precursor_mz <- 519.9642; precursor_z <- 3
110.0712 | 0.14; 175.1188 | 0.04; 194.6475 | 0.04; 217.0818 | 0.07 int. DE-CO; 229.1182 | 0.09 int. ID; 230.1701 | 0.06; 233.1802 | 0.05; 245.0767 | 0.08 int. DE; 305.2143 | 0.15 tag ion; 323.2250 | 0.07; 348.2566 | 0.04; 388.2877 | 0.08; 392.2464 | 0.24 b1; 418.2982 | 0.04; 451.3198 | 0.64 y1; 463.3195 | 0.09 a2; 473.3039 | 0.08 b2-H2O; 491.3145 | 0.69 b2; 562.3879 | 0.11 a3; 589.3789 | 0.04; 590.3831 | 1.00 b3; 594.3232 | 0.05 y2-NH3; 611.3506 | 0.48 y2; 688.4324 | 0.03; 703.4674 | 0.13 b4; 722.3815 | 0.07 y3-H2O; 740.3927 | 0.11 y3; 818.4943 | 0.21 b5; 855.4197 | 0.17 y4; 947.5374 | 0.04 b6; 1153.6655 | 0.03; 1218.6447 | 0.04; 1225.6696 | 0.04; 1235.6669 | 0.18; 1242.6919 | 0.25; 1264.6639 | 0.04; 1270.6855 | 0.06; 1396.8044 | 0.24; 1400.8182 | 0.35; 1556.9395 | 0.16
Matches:
1. (tmtpro)-SVVIDEC(cam)K(tmtpro): near certain, 99%
Mods: a TMTpro tag on the N-terminus, carbamidomethylation on C7 and a TMTpro tag on K8; Calculated mass: 1556.8729 Da; Intensity explained: 69%; Backbone bonds with an ion: 7 of 7; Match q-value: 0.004; Measured neutral mass: 1556.871 Da; Cleavage: one end was not made by the enzyme

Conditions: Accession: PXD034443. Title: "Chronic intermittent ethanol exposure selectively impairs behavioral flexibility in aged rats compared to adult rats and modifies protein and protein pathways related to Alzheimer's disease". Origin (species): Rattus norvegicus. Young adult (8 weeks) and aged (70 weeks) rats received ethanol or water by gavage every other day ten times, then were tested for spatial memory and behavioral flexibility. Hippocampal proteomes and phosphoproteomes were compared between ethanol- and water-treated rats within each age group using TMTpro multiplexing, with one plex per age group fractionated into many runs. Sample details: material: hippocampus; time: aged (70 weeks old at start); tmt mix: ethanol gavage and water gavage rats; fraction: 24. The digesting enzyme was trypsin. Spectra from Q Exactive HF.